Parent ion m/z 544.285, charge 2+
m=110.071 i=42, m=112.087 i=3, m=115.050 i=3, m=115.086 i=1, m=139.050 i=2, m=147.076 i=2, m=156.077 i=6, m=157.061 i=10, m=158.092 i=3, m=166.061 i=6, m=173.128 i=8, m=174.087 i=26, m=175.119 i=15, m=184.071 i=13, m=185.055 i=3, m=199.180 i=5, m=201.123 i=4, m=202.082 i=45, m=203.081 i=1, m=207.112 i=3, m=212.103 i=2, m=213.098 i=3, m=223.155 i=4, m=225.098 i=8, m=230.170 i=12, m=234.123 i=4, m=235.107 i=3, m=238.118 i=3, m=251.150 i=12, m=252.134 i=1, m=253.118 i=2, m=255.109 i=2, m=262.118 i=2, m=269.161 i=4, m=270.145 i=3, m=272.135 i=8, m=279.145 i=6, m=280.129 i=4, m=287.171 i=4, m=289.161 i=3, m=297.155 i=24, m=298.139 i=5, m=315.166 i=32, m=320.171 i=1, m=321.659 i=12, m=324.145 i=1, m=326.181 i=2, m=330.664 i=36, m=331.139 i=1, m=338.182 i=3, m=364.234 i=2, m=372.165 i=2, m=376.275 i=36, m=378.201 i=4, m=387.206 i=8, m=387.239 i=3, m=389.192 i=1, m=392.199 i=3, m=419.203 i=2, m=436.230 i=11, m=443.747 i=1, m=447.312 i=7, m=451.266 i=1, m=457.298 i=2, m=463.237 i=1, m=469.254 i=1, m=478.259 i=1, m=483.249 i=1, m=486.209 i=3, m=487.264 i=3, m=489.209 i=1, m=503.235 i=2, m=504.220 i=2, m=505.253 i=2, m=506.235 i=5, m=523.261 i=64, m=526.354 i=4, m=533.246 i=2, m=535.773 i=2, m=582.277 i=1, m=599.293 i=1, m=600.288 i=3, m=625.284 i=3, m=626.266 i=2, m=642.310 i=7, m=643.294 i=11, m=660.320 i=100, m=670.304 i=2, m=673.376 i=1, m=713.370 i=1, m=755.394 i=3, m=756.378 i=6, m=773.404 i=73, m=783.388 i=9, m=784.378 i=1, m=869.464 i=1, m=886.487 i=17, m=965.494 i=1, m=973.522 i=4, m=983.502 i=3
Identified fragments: 175.119: y1+ +R, 289.161: y2+ +N, 436.230: y3+ +F, 523.261: y4+ +S, 660.320: y5+ +H, 330.664: y5++, 773.404: y6+ +I, 387.206: y6++, 886.487: y7+ +I, 443.747: y7++, 973.522: y8+ +S, 487.264: y8++, 202.082: b2+ +NS, 315.166: b3+ +I, 158.092: y1-NH3+, 272.135: y2-NH3+, 419.203: y3-NH3+, 505.253: y4-H2O+, 506.235: y4-NH3+, 642.310: y5-H2O+, 643.294: y5-NH3+, 321.659: y5-H2O++, 755.394: y6-H2O+, 756.378: y6-NH3+, 378.201: y6-H2O++, 869.464: y7-NH3+, 478.259: y8-H2O++, 184.071: b2-H2O+, 185.055: b2-NH3+, 297.155: b3-H2O+, 298.139: b3-NH3+, 174.087: a2+, 287.171: a3+, 535.773: prec-NH3++, 173.128: internal SI-CO, 201.123: internal SI, 207.112: internal SF-CO, 223.155: internal IH-CO, 225.098: internal HS, 234.123: internal FN-CO, 235.107: internal SF, 251.150: internal IH, 262.118: internal FN, 320.171: internal IHS-H2O, 338.182: internal IHS, 364.234: internal IIH, 372.165: internal HSF, 451.266: internal SIIH, 486.209: internal HSFN, 110.071: H immonium, 112.087: R-NH3 immonium
Sequences that fit:
1. NSIIHSFNR | 0.99
Mods: none
Elemental formula: C47H74N16O14
Monoisotopic mass: 1086.5570 Da
Share of listed intensity explained: 79%
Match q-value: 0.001
Residues whose order the peaks leave open: none

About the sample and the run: Species: Chryseobacterium sp. P567. Experimental condition: strain: WX1; material: cells; time: 24 h; medium: doxycycline degradation medium. Protease used: trypsin. The measurements used Orbitrap Exploris 480 as the mass spectrometer and HCD for fragmentation.